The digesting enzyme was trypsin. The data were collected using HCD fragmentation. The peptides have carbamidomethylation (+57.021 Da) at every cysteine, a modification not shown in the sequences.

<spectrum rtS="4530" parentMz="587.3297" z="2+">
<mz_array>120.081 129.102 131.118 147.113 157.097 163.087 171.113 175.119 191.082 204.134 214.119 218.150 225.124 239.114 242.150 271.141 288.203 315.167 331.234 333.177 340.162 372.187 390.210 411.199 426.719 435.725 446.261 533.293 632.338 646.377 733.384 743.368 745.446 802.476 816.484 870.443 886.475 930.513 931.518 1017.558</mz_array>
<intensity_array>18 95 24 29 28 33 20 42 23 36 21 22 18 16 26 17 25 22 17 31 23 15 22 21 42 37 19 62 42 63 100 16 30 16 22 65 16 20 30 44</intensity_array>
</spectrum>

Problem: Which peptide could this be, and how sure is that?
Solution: [Carbamyl]-LGGSAVISLEGK
Certainty: almost certain

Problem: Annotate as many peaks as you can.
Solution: 129.10 [a1]; 147.11 [y1]; 157.10 [b1]; 171.11 [internal AV]; 204.13 [y2]; 214.12 [b2]; 271.14 [b3]; 315.17 [y3-H2O]; 333.18 [y3]; 340.16 [b4-H2O]; 411.20 [b5-H2O]; 446.26 [y4]; 533.29 [y5]; 646.38 [y6]; 745.45 [y7]; 816.48 [y8]; 1017.56 [y11]

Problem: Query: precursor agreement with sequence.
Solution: The m/z should be 587.3273 in theory, so the error is +4.0 ppm.

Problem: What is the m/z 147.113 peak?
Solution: The signal at m/z 147.113 is annotated y1: the last residue (K), charge 1+.

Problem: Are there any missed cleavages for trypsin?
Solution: Missed sites: 0.